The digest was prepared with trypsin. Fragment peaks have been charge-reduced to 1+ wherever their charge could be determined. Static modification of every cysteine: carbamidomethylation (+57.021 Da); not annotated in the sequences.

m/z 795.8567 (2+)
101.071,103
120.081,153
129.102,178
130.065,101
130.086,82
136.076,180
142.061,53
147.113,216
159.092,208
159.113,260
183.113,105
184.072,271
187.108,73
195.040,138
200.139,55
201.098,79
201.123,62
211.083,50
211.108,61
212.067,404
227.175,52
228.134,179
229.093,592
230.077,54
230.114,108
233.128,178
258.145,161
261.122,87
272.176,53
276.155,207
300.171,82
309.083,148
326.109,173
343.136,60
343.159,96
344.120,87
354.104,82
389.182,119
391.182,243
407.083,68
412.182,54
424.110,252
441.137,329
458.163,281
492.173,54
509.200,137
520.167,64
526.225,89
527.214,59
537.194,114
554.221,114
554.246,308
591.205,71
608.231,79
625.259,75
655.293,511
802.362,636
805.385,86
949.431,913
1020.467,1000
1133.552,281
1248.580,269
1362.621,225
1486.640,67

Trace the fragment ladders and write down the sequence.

The precursor sits at m/z 795.8567 with charge 2+, so the neutral mass is 1589.699 Da.

The y series is read from the C-terminus and starts from water plus a proton (19.018):
y1 147.113: +128.095 = K
y2 276.155: +129.042 = E
y3 391.182: +115.027 = D
y4 554.246: +163.064 = Y
y5 655.293: +101.047 = T
y6 802.362: +147.069 = F
y7 949.431: +147.069 = F
y8 1020.467: +71.036 = A
y9 1133.552: +113.085 = L/I
y10 1248.580: +115.028 = D
y11 1362.621: +114.041 = N
From: last y ion; to: whole peptide (MH+); difference: 228.09 = a gap, perhaps M + P, or N + N

b ladder (N-terminus first), start = proton (1.007):
b2 229.093: +228.086 = a gap, perhaps M + P, or N + N
b3 343.136: +114.043 = N
b4 458.163: +115.027 = D

These steps get as far as <228.086>NDLAFFTYDEK, leaving the gaps open. L = Leu or Ile.

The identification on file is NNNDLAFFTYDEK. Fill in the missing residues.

NN accounts for the 228.086 gap (calc. 228.086).
The peptide's calculated mass is 1589.700 Da.

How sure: 99%
Annotated peaks:
120.08,imm. F
129.10,y1-H2O
130.09,y1-NH3
136.08,imm. Y
147.11,y1
201.10,a2
211.08,b2-H2O
212.07,b2-NH3
229.09,b2
230.08,ND internal
258.15,y2-H2O
276.16,y2
326.11,b3-NH3
343.14,b3
343.16,NDL internal
344.12,NND internal
391.18,y3
441.14,b4-NH3
458.16,b4
527.21,FTYD internal
554.22,b5-NH3
554.25,y4
625.26,b6-NH3
655.29,y5
802.36,y6
949.43,y7
1020.47,y8
1133.55,y9
1248.58,y10
1362.62,y11